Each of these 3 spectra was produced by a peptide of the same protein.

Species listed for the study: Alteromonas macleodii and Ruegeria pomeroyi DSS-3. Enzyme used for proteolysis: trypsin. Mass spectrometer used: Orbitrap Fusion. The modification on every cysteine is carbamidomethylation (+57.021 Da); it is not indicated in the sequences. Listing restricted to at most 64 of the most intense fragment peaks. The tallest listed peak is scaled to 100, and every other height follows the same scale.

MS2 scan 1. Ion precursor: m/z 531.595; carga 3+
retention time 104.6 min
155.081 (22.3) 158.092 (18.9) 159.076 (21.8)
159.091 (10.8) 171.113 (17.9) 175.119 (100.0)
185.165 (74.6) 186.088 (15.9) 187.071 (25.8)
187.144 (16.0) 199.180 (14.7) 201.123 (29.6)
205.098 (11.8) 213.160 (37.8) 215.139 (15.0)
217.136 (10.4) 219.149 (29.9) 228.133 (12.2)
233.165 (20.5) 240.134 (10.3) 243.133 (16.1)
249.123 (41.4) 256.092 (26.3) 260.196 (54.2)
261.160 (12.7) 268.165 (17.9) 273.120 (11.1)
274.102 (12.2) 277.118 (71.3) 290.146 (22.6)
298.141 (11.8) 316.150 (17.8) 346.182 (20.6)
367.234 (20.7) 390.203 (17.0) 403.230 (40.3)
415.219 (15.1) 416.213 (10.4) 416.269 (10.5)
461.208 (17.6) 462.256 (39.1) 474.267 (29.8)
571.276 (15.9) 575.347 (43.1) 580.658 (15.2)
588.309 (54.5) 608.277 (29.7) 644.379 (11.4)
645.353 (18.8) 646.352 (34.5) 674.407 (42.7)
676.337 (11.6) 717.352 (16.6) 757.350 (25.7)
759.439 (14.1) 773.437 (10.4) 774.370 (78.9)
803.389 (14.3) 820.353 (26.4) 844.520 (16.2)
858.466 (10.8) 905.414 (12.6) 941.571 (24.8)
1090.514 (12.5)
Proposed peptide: FEILGGAMGENALDR (confidence 0.99)
Assignments:
155.081 (22.3) [none] 158.092 (18.9) [y1-NH3+] 159.076 (21.8) [none]
159.091 (10.8) [none] 171.113 (17.9) [none] 175.119 (100.0) [y1+]
185.165 (74.6) [none] 186.088 (15.9) [internal GGA] 187.071 (25.8) [none]
187.144 (16.0) [none] 199.180 (14.7) [none] 201.123 (29.6) [none]
205.098 (11.8) [none] 213.160 (37.8) [none] 215.139 (15.0) [none]
217.136 (10.4) [none] 219.149 (29.9) [none] 228.133 (12.2) [internal LGG]
233.165 (20.5) [none] 240.134 (10.3) [none] 243.133 (16.1) [none]
249.123 (41.4) [a2+] 256.092 (26.3) [none] 260.196 (54.2) [none]
261.160 (12.7) [none] 268.165 (17.9) [none] 273.120 (11.1) [y2-NH3+]
274.102 (12.2) [none] 277.118 (71.3) [b2+] 290.146 (22.6) [y2+]
298.141 (11.8) [none] 316.150 (17.8) [none] 346.182 (20.6) [none]
367.234 (20.7) [none] 390.203 (17.0) [b3+] 403.230 (40.3) [y3+]
415.219 (15.1) [none] 416.213 (10.4) [none] 416.269 (10.5) [none]
461.208 (17.6) [none] 462.256 (39.1) [none] 474.267 (29.8) [y4+]
571.276 (15.9) [none] 575.347 (43.1) [none] 580.658 (15.2) [none]
588.309 (54.5) [y5+] 608.277 (29.7) [none] 644.379 (11.4) [none]
645.353 (18.8) [none] 646.352 (34.5) [none] 674.407 (42.7) [none]
676.337 (11.6) [none] 717.352 (16.6) [y6+] 757.350 (25.7) [y7-NH3+]
759.439 (14.1) [none] 773.437 (10.4) [none] 774.370 (78.9) [y7+]
803.389 (14.3) [none] 820.353 (26.4) [none] 844.520 (16.2) [none]
858.466 (10.8) [none] 905.414 (12.6) [y8+] 941.571 (24.8) [none]
1090.514 (12.5) [none]
Probably co-isolated: VLGSEYPGIVISDIK (3+), giving b2+ 213.16, y2+ 260.20, y4+ 462.26, y6+ 674.41, b8+ 803.39, y9+ 941.57

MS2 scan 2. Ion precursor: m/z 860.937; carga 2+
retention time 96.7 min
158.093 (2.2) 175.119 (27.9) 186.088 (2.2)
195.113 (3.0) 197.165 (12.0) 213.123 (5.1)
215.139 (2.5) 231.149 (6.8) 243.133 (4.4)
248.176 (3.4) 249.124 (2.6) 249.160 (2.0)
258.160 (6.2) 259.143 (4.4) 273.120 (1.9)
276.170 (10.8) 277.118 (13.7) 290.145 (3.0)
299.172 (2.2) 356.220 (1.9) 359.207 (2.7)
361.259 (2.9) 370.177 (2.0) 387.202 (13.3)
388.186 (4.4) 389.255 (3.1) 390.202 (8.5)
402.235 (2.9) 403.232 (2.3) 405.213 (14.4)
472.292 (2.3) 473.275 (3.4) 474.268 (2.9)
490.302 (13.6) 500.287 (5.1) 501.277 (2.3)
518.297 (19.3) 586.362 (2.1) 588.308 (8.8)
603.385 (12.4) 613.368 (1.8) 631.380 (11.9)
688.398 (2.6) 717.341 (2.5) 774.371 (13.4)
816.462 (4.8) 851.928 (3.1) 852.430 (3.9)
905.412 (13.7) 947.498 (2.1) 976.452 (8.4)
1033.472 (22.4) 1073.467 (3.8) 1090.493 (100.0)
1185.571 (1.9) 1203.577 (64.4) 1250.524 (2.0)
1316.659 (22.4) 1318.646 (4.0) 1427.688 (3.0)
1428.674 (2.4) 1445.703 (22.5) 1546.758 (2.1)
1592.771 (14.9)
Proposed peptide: KFEILGGAMGENALDR (confidence 0.99)
Assignments:
158.093 (2.2) [y1-NH3+] 175.119 (27.9) [y1+] 186.088 (2.2) [internal NA]
195.113 (3.0) [none] 197.165 (12.0) [none] 213.123 (5.1) [none]
215.139 (2.5) [internal EI-CO] 231.149 (6.8) [none] 243.133 (4.4) [internal EI]
248.176 (3.4) [a2+] 249.124 (2.6) [internal FE-CO] 249.160 (2.0) [none]
258.160 (6.2) [b2-H2O+] 259.143 (4.4) [b2-NH3+] 273.120 (1.9) [y2-NH3+]
276.170 (10.8) [b2+] 277.118 (13.7) [internal FE] 290.145 (3.0) [y2+]
299.172 (2.2) [internal NAL] 356.220 (1.9) [internal EIL] 359.207 (2.7) [none]
361.259 (2.9) [none] 370.177 (2.0) [none] 387.202 (13.3) [b3-H2O+]
388.186 (4.4) [b3-NH3+] 389.255 (3.1) [none] 390.202 (8.5) [internal FEI]
402.235 (2.9) [none] 403.232 (2.3) [y3+] 405.213 (14.4) [b3+]
472.292 (2.3) [none] 473.275 (3.4) [none] 474.268 (2.9) [y4+]
490.302 (13.6) [a4+] 500.287 (5.1) [b4-H2O+] 501.277 (2.3) [none]
518.297 (19.3) [b4+] 586.362 (2.1) [none] 588.308 (8.8) [y5+]
603.385 (12.4) [a5+] 613.368 (1.8) [b5-H2O+] 631.380 (11.9) [b5+]
688.398 (2.6) [b6+] 717.341 (2.5) [none] 774.371 (13.4) [y7+]
816.462 (4.8) [b8+] 851.928 (3.1) [precursor-H2O++] 852.430 (3.9) [precursor-NH3++]
905.412 (13.7) [y8+] 947.498 (2.1) [b9+] 976.452 (8.4) [y9+]
1033.472 (22.4) [y10+] 1073.467 (3.8) [y11-NH3+] 1090.493 (100.0) [y11+]
1185.571 (1.9) [y12-H2O+] 1203.577 (64.4) [y12+] 1250.524 (2.0) [none]
1316.659 (22.4) [y13+] 1318.646 (4.0) [b13+] 1427.688 (3.0) [y14-H2O+]
1428.674 (2.4) [y14-NH3+] 1445.703 (22.5) [y14+] 1546.758 (2.1) [b15+]
1592.771 (14.9) [y15+]

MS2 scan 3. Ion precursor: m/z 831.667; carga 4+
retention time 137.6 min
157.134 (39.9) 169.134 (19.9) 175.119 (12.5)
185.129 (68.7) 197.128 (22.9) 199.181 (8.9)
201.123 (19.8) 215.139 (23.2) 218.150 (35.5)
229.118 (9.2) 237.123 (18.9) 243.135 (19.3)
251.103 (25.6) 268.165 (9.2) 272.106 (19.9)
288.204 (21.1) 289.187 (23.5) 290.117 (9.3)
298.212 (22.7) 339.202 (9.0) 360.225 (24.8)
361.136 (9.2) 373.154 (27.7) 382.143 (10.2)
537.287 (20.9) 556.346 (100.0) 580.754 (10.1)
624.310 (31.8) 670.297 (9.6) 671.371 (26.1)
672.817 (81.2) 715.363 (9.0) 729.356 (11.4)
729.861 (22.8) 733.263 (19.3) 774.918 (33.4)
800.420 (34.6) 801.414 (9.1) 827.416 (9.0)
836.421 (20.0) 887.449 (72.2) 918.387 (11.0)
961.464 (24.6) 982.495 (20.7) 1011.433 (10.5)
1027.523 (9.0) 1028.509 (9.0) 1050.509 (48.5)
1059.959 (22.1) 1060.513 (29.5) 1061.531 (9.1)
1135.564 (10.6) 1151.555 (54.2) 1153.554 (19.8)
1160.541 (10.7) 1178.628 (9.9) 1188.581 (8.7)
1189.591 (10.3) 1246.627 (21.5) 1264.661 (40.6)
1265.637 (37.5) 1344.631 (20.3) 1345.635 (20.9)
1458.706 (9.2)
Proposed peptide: IALEGKPCASMADLLTGMTVLTYSEDPVAAAK (confidence 0.99)
Assignments:
157.134 (39.9) [a2+] 169.134 (19.9) [internal PV-CO] 175.119 (12.5) [none]
185.129 (68.7) [b2+] 197.128 (22.9) [internal PV] 199.181 (8.9) [none]
201.123 (19.8) [y2-NH3+] 215.139 (23.2) [internal LT] 218.150 (35.5) [y2+]
229.118 (9.2) [internal DL] 237.123 (18.9) [none] 243.135 (19.3) [internal LE]
251.103 (25.6) [internal YS] 268.165 (9.2) [internal PVA] 272.106 (19.9) [internal ASM-H2O]
288.204 (21.1) [none] 289.187 (23.5) [y3+] 290.117 (9.3) [internal ASM]
298.212 (22.7) [b3+] 339.202 (9.0) [internal PVAA] 360.225 (24.8) [y4+]
361.136 (9.2) [none] 373.154 (27.7) [none] 382.143 (10.2) [none]
537.287 (20.9) [none] 556.346 (100.0) [y6+] 580.754 (10.1) [none]
624.310 (31.8) [y12-NH3++] 670.297 (9.6) [none] 671.371 (26.1) [y7+]
672.817 (81.2) [b13++] 715.363 (9.0) [none] 729.356 (11.4) [b14++]
729.861 (22.8) [none] 733.263 (19.3) [none] 774.918 (33.4) [none]
800.420 (34.6) [y8+] 801.414 (9.1) [none] 827.416 (9.0) [precursor-NH3++++]
836.421 (20.0) [b16++] 887.449 (72.2) [y9+] 918.387 (11.0) [none]
961.464 (24.6) [none] 982.495 (20.7) [none] 1011.433 (10.5) [none]
1027.523 (9.0) [b10+] 1028.509 (9.0) [none] 1050.509 (48.5) [y10+]
1059.959 (22.1) [none] 1060.513 (29.5) [none] 1061.531 (9.1) [none]
1135.564 (10.6) [none] 1151.555 (54.2) [y11+] 1153.554 (19.8) [none]
1160.541 (10.7) [none] 1178.628 (9.9) [none] 1188.581 (8.7) [none]
1189.591 (10.3) [none] 1246.627 (21.5) [y12-H2O+] 1264.661 (40.6) [y12+]
1265.637 (37.5) [none] 1344.631 (20.3) [b13+] 1345.635 (20.9) [b13+ M+1]
1458.706 (9.2) [none]

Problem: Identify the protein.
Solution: Large ribosomal subunit protein uL10 (rplJ, Q5LMQ3, Ruegeria pomeroyi).

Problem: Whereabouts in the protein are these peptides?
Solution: IALEGKPCASMADLLTGMTVLTYSEDPVAAAK (60-91), KFEILGGAMGENALDR (102-117), FEILGGAMGENALDR (103-117).

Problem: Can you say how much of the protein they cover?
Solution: Out of 172 residues, 48; that is 28%.